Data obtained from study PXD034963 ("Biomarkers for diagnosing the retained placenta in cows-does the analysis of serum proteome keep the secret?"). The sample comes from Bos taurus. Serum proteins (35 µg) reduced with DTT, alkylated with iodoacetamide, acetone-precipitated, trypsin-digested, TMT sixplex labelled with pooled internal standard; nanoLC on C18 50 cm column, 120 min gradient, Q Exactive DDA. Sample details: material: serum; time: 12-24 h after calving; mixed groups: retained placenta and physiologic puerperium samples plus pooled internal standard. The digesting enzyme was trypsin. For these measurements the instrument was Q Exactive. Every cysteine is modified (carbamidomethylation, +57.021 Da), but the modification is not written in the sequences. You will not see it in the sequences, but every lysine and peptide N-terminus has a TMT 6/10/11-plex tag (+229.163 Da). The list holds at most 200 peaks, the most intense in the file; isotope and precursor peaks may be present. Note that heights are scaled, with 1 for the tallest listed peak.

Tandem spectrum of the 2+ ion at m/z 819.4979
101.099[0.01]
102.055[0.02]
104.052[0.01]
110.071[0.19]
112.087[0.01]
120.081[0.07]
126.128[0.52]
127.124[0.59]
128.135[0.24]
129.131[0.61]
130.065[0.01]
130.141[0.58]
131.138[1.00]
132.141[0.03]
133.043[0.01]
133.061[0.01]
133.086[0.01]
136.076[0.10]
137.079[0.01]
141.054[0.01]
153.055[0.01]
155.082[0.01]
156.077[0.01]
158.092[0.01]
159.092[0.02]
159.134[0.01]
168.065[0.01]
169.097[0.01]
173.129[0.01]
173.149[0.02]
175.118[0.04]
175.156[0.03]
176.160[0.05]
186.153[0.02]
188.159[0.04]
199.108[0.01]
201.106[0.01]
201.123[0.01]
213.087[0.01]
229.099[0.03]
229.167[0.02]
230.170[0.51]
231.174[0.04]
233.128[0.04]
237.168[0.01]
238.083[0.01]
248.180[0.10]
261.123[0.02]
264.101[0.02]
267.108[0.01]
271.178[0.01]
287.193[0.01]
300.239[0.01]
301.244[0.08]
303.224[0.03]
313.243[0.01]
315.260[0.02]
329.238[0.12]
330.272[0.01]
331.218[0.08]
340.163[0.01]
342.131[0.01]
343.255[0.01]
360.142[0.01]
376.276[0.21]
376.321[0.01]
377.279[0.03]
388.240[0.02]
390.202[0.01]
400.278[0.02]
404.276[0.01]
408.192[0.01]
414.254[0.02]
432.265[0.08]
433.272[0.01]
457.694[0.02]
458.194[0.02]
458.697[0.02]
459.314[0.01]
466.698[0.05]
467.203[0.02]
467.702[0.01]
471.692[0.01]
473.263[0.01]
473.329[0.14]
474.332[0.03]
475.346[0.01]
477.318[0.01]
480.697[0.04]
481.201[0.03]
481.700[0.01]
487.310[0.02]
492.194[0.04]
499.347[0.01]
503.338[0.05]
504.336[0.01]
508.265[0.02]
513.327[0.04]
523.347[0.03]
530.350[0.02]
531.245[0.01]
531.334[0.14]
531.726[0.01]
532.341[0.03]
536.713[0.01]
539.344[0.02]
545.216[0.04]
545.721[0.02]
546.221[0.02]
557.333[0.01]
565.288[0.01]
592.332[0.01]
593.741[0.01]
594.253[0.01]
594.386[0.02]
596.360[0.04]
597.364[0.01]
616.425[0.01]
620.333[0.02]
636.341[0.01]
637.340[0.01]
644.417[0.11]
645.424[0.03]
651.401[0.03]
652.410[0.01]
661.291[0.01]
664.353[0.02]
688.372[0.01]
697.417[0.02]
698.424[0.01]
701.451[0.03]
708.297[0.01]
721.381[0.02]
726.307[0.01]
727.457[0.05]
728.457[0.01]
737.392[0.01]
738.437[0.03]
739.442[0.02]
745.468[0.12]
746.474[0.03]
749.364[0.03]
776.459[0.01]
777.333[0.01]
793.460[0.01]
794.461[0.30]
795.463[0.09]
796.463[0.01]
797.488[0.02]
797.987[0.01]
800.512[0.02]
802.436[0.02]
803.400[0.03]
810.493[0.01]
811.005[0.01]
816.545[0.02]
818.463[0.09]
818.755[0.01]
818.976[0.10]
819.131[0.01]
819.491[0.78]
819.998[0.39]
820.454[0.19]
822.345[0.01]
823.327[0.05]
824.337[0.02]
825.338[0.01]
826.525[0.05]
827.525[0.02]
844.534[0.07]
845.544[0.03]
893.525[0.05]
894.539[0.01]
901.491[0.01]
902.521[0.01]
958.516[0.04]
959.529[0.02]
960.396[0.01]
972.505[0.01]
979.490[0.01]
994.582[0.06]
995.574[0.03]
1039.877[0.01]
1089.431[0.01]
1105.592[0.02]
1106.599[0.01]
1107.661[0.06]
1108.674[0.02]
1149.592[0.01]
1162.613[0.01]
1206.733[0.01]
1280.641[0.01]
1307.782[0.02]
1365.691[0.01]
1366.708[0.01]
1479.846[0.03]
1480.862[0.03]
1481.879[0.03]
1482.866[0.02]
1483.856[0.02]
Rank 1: TTVITVPTGYK
Confidence: high, 99%
Elemental formula: C70[13C]8H130N14[15N]2O21 | Calculated mass: 1636.9806 Da | Intensity explained: 57% | Bonds covered: 9 of 10 | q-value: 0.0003 | Protein: Complement C1r subcomponent (C1R, A0A3Q1MGP1) | Organism: Bos taurus | Measured neutral mass: 1636.981 Da | Stretches of unproven order: P7-T8
Marked peaks:
126.128: reporter ion
127.124: reporter ion
128.135: reporter ion
129.131: reporter ion
130.141: reporter ion
131.138: reporter ion
132.141: reporter ion isotope
136.076: immonium Y
137.079: immonium Y isotope
230.170: whole tag
231.174: whole tag isotope
303.224: a1
331.218: b1
376.276: y1
377.279: y1 isotope
414.254: b2-18
432.265: b2
433.272: b2 isotope
503.338: a3
513.327: b3-18
531.334: b3
532.341: b3 isotope
539.344: y2
596.360: y3
597.364: y3 isotope
616.425: a4
644.417: b4
645.424: b4 isotope
727.457: b5-18
728.457: b5-18 isotope
745.468: b5
746.474: b5 isotope
794.461: y5
795.463: y5 isotope
796.463: y5 2nd isotope
810.493: parent-18^2+
816.545: a6
826.525: b6-18
827.525: b6-18 isotope
844.534: b6
845.544: b6 isotope
893.525: y6
994.582: y7
1107.661: y8
1108.674: y8 isotope
1206.733: y9
1307.782: y10